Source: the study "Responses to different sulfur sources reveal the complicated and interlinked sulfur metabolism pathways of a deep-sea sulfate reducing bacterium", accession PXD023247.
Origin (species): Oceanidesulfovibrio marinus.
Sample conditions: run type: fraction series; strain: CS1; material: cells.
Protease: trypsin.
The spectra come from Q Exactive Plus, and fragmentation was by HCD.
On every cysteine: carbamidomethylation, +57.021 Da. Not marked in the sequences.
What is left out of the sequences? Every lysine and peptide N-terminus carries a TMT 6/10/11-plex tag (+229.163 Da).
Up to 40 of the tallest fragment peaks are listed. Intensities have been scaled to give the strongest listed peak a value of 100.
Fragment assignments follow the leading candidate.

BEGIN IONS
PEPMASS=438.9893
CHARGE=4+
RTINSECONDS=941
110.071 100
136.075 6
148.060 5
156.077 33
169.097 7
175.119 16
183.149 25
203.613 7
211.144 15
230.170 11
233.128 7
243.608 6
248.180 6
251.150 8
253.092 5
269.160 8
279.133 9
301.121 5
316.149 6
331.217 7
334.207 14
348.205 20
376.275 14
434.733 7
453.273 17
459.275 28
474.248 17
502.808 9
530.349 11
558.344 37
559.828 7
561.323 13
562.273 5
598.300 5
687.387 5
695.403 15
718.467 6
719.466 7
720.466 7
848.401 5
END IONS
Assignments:
110.07 imm H
558.34 b3
156.08 y1
459.28 b2
183.15 int(PL-CO)
348.21 b4 2+
453.27 b6 2+
211.14 int(PL)
695.40 b4
530.35 a3
230.17 cleaved tag
502.81 b7 2+
251.15 y2-H2O
269.16 y2
203.61 y3 2+
434.73 precursor-NH3 4+
559.83 b8 2+
331.22 b1
598.30 y10 2+
253.09 int(DH)
848.40 y7
Possible peptides:
1) TQVHPLVNNDHIH, almost certain
Mods: only the fixed ones
Formula: C74[13C]4H122N23[15N]O22
Monoisotopic mass: 1751.9270 Da
Precursor error: +0.6 ppm
Cleavages seen: 10 of 12
Protein's organism: Oceanidesulfovibrio marinus
Precursor neutral mass: 1751.928 Da
Order not fixed by the main ion series: P5-L6, N9-D10